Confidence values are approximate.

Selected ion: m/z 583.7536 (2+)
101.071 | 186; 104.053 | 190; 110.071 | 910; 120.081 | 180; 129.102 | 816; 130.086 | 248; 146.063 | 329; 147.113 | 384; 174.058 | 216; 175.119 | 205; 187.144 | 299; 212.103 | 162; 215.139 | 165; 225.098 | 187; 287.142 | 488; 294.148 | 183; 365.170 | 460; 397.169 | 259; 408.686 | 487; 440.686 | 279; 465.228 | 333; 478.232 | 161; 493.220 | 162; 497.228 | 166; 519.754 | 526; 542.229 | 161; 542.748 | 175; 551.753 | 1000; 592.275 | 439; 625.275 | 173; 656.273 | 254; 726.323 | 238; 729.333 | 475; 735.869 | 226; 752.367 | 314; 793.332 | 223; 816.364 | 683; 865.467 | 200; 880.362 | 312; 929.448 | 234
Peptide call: [+42.0106]-MLSHNTM[+15.9949]M[+15.9949]K
ID confidence: high
PTMs: acetylation on the N-terminus, oxidation on M7 and oxidation on M8
Theoretical neutral mass: 1165.4930 Da
Mass error: -0.3 ppm
Explained intensity: 78%
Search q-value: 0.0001
Taxon: Homo sapiens
Precursor neutral mass: 1165.493 Da
Order not fixed by the main ion series: none
Peaks accounted for:
imm. M	104.053
imm. H	110.071
y1-H2O	129.102
y1-NH3	130.086
a1	146.063
y1	147.113
b1	174.058
b2	287.142
y2	294.148
y6-CH4SO²⁺	365.170
y6²⁺	397.169
y7-CH4SO²⁺	408.686
y7²⁺	440.686
y8-CH4SO²⁺	465.228
y4-CH4SO	478.232
b4-H2O	493.220
y8²⁺	497.228
y4	542.229
precursor-CH4SO²⁺	551.753
y5-CH4SO	592.275
b5	625.275
y5	656.273
b6	726.323
y6-CH4SO	729.333
y6	793.332
y7-CH4SO	816.364
y7	880.362
y8-CH4SO	929.448

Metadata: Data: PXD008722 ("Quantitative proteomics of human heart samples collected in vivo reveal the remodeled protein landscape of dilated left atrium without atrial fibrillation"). The sample under study is from Homo sapiens. Experimental condition: material: right atrium biopsy; clinical group: mitral valve regurgitation; fraction: 4. Proteolysis was carried out with trypsin. Fragmentation by HCD; spectra measured on Q Exactive.